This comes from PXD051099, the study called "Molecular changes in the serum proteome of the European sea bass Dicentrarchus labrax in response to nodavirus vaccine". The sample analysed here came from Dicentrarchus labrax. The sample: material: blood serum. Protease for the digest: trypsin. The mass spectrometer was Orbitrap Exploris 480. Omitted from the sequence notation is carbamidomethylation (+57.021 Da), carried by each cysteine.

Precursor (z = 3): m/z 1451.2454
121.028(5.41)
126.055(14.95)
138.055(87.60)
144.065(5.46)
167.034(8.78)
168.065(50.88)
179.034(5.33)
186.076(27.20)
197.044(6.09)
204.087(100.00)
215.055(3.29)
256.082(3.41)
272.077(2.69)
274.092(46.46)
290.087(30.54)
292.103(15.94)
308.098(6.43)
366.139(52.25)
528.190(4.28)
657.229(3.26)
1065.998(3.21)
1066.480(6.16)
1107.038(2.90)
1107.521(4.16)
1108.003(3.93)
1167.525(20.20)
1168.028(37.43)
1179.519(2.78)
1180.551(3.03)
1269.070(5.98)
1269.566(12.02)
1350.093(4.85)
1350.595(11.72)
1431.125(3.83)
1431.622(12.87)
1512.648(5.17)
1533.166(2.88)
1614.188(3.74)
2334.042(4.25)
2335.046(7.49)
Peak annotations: none
Interpretation: unidentified
Neutral mass: 4350.714 Da